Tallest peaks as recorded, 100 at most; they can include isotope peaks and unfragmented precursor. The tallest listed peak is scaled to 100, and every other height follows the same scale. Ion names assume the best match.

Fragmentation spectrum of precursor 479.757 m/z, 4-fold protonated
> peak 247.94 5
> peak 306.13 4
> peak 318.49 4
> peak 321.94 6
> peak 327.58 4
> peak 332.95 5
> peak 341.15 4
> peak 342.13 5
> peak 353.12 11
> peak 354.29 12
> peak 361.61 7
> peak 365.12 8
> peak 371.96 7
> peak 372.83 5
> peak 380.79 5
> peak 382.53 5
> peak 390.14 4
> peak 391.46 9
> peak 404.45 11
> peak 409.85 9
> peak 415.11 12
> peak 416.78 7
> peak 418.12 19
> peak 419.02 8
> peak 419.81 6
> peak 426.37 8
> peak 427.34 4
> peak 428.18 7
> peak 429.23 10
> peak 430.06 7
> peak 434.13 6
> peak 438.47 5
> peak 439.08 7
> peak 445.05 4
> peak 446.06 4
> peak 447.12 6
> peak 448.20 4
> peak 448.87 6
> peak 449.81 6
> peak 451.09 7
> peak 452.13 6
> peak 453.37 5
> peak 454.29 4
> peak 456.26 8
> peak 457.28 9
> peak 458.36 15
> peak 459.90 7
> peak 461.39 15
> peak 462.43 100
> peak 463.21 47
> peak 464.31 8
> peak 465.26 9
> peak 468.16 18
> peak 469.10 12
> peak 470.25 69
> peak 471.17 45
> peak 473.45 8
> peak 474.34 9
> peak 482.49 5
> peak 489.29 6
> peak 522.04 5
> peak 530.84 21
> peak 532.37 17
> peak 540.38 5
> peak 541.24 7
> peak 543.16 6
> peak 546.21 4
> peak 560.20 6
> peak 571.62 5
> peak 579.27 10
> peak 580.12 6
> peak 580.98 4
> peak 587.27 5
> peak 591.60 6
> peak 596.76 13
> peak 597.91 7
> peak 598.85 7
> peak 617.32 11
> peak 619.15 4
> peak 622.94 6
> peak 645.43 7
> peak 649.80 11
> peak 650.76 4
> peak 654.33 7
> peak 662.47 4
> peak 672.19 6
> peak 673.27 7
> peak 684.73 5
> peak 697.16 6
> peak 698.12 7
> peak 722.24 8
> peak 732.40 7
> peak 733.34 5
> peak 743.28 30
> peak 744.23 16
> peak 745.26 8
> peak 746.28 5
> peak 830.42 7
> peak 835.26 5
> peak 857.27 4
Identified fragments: 456.26 is y4, 743.28 is y7 +AQ(deam)S, 596.76 is y17^3+, 530.84 is b10^2+, 473.45 is b9-H2O^2+, 744.23 is y7 13C
Likeliest peptide: KGQHAAEIQPLAQ(deam)SHATK
P(correct): 95%
Modifications: deamidation on Q13
Molecular formula: C82H134N26O27
Bond coverage: 4 of 17
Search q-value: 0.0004
Observed mass: 1914.999 Da
Order not shown by the fragments: G2-P10, A12-S14, H15-K18

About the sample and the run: Enzyme: trypsin. Fragmented by CID. MS2 resolution: low (0.5 m/z tolerance).